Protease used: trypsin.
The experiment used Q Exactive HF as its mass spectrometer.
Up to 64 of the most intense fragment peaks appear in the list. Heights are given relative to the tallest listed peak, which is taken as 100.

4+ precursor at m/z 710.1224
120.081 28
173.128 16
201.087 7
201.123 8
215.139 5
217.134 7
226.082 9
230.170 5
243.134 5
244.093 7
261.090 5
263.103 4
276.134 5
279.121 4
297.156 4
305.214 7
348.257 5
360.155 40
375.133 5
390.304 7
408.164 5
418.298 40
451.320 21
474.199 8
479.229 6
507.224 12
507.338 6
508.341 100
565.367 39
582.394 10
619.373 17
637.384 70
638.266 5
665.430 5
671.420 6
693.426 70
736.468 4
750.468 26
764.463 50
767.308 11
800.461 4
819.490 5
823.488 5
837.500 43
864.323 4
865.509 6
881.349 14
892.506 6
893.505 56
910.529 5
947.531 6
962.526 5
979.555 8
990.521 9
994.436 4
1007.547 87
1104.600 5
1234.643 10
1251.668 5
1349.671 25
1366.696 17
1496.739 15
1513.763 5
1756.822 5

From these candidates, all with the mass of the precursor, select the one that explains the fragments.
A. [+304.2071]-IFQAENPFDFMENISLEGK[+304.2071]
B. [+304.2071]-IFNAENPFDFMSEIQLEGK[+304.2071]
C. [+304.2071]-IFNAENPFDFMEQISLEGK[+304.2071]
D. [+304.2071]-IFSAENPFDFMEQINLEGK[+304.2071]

It's A: [+304.2071]-IFQAENPFDFMENISLEGK[+304.2071]. Matched b and y ions per candidate: 15 for A, 6 for B, 7 for C and 6 for D.

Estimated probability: 99%
Marked peaks:
120.081,F immonium
173.128,int IS-CO
201.087,int AE
201.123,int IS
215.139,int LE-CO
226.082,int EN-H2O
243.134,int LE
244.093,int EN
261.090,int ME
263.103,int FD
276.134,int FQ
305.214,intact tag
360.155,int PFD
375.133,int MEN
390.304,a1
418.298,b1
451.320,y1
474.199,int NPFD
507.224,int PFDF
508.341,y2
565.367,b2
619.373,y3-H2O
637.384,y3
638.266,int PFDFM
665.430,a3
693.426,b3
736.468,a4
750.468,y4
764.463,b4
767.308,int PFDFME
819.490,y5-H2O
837.500,y5
865.509,a5
893.505,b5
979.555,a6
990.521,b6-NH3
1007.547,b6
1104.600,b7
1234.643,b8-NH3
1251.668,b8
1349.671,b9-NH3
1366.696,b9
1496.739,b10-NH3
1513.763,b10
1756.822,b12-NH3